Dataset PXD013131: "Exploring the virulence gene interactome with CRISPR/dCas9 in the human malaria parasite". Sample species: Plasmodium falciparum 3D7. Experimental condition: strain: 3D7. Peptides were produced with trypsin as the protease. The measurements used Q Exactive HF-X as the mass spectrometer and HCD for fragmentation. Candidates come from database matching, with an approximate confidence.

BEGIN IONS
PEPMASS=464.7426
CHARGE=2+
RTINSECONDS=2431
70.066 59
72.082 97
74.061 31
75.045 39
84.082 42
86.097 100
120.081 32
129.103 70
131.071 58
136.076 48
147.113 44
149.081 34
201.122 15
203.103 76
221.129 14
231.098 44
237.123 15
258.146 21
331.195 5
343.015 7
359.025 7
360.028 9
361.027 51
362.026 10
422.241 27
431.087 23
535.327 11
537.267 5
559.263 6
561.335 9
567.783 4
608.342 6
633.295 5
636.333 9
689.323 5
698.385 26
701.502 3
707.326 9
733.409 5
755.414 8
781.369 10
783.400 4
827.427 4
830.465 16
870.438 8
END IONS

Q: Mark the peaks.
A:
| m/z | ion |
|---|---|
| 147.113 | y1 +K |
| 422.241 | y3 +FQ |
| 535.327 | y4 +L |
| 698.385 | y5 +Y |
| 827.427 | y6 +E |
| 231.098 | b2 +TE |
| 129.103 | y1-H2O |
| 258.146 | y2-NH3 |
| 74.061 | a1 |
| 203.103 | a2 |
| 84.082 | imm(K-NH3) |
| 86.097 | imm(L/I) |
| 120.081 | imm(F) |
| 136.076 | imm(Y) |

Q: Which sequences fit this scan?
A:
1. TEYLFQK (high, 99%)

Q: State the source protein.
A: Multidrug resistance protein 2 (PF3D7_1447900, Q8IKZ6), residues 858 to 864.